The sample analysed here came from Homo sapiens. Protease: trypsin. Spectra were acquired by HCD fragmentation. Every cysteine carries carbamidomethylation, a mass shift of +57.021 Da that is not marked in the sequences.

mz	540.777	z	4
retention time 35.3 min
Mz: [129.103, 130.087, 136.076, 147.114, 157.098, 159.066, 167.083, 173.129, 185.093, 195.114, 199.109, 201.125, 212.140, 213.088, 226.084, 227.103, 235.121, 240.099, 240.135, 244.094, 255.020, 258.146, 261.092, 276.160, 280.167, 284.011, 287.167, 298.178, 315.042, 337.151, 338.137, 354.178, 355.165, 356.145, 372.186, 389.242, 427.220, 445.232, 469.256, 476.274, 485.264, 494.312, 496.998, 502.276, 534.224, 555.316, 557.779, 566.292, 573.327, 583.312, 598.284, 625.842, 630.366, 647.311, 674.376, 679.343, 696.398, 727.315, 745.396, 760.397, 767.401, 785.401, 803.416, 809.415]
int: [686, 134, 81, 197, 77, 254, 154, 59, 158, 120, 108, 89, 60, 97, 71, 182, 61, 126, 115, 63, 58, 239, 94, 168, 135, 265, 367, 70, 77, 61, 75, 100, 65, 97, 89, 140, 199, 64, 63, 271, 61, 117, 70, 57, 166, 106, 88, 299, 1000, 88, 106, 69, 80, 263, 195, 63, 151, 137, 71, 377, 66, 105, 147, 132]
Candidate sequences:
- KM[+15.9949]EELIKNEPEETPSIEK (0.99)
Mods: oxidation on M2; Theoretical neutral mass: 2159.0668 Da; Share of listed intensity explained: 72%; Bond coverage: 11 of 17; Source protein: Transcription factor SOX-5 (SOX5, P35711); Location: 150-167; Neutral mass: 2159.079 Da
Annotation: y1-H2O+ = 129.103, y1-NH3+ = 130.087, y1+ = 147.114, internal PS-CO = 157.098, internal PS-H2O = 167.083, internal SI-CO = 173.129, internal PS = 185.093, internal TP = 199.109, internal SI = 201.125, b2-CH4SO+ = 212.140, internal NE-H2O = 226.084, internal EP = 227.103, internal NE = 244.094, y2-H2O+ = 258.146, y2+ = 276.160, internal PSI-H2O = 280.167, y5++ = 287.167, internal PSI = 298.178, internal EPE-H2O = 338.137, internal EPE = 356.145, b6-NH3++ = 372.186, y3+ = 389.242, internal PSIE = 427.220, y4+ = 476.274, internal EELI = 485.264, b4+ = 534.224, y5-H2O+ = 555.316, b9-NH3++ = 557.779, b9++ = 566.292, y5+ = 573.327, b5-CH4SO+ = 583.312, b5+ = 647.311, y6+ = 674.376, b11++ = 679.343, b6-CH4SO+ = 696.398, b6+ = 760.397, y7+ = 803.416